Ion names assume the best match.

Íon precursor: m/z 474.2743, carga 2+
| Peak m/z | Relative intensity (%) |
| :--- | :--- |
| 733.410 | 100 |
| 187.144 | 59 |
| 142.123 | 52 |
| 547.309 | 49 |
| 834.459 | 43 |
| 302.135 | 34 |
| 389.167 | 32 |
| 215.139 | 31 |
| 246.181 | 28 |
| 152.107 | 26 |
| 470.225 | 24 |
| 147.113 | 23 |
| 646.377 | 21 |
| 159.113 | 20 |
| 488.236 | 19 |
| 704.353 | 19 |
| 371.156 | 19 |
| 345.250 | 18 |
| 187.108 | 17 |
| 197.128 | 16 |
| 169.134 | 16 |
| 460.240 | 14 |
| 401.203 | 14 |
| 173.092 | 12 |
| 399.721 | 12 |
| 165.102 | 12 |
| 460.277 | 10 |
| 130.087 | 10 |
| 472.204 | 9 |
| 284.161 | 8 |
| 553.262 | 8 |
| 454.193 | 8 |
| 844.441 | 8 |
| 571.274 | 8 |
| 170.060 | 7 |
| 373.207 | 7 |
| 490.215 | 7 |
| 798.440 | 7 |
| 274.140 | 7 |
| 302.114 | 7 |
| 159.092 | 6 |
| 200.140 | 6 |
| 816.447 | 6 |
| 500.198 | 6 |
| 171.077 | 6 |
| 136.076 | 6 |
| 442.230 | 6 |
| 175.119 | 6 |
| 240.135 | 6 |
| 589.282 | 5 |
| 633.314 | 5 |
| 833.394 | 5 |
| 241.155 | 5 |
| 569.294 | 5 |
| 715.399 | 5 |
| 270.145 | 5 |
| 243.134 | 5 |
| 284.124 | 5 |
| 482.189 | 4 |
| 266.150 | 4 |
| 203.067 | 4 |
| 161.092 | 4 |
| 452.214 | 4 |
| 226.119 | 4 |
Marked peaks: 733.410 (y7); 187.144 (a2); 547.309 (y5); 834.459 (y8); 302.135 (int. VSD); 389.167 (int. SVSD); 215.139 (b2); 246.181 (y2); 147.113 (y1); 646.377 (y6); 159.113 (int. SV-CO); 345.250 (y3); 187.108 (int. SV); 197.128 (b2-H2O); 401.203 (int. VSDV); 460.277 (y4); 130.087 (y1-NH3); 284.161 (b3-H2O); 274.140 (int. SVS); 816.447 (y8-H2O); 715.399 (y7-H2O); 284.124 (int. VSD-H2O); 203.067 (int. SD)
Rank 1: LTSVSDVVK
How sure: 0.99
Bond coverage: 8 of 8 | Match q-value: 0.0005 | Source protein: phosphoglucomutase (alpha-D-glucose-1,6-bisphosphate-dependent) (KK1_007636, A0A151U6T2) | Protein's organism: Cajanus cajan

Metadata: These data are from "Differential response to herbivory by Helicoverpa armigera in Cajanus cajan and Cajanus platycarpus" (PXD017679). The sample originates from Cajanus cajan. Recorded for this sample: material: leaf. The digesting enzyme was trypsin. Mass spectrometer: Q Exactive HF.